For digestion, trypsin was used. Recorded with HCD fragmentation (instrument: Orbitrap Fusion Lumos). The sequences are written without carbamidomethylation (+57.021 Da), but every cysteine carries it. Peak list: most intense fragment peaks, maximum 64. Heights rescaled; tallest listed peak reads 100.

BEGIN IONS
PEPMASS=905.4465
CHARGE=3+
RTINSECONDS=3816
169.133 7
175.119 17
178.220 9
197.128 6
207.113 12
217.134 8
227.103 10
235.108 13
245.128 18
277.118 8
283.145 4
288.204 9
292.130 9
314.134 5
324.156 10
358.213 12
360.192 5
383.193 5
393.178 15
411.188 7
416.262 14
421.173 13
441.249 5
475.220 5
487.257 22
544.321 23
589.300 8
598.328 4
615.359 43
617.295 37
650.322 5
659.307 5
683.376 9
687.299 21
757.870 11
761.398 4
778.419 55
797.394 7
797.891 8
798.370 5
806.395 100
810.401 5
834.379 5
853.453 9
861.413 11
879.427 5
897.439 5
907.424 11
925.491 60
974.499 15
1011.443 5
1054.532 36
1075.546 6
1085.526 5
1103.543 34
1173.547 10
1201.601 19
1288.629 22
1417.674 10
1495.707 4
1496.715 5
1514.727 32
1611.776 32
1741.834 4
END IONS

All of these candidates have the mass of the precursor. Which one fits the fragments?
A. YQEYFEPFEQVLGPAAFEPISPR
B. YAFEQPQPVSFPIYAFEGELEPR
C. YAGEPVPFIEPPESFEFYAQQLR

The answer is C. b and y ions that find a matching peak: 3 for A, 2 for B and 22 for C.

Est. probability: 99%
Peak annotations: int(PV-CO) 169.133; y(1) 175.119; int(PV) 197.128; a(2) 207.113; int(PF-CO) 217.134; int(EP) 227.103; b(2) 235.108; int(PF) 245.128; int(FE) 277.118; y(2) 288.204; b(3) 292.130; int(PES) 314.134; int(EPP) 324.156; int(PFI) 358.213; int(GEPV) 383.193; a(4) 393.178; int(PPES) 411.188; y(3) 416.262; b(4) 421.173; int(PVPF) 441.249; int(PFIE) 487.257; y(4) 544.321; a(6) 589.300; y(5)-NH3 598.328; y(5) 615.359; b(6) 617.295; int(PVPFIE) 683.376; int(PPESFE) 687.299; y(12)^2+ 757.870; y(6)-NH3 761.398; y(6) 778.419; y(13)-H2O^2+ 797.394; y(13)-H2O^2+ isotope 797.891; y(13)^2+ 806.395; b(8) 861.413; y(7) 925.491; b(9) 974.499; y(8) 1054.532; a(10) 1075.546; b(10)-H2O 1085.526; b(10) 1103.543; y(9) 1201.601; y(10) 1288.629; y(11) 1417.674; b(14)-H2O 1495.707; y(12)-H2O 1496.715; y(12) 1514.727; y(13) 1611.776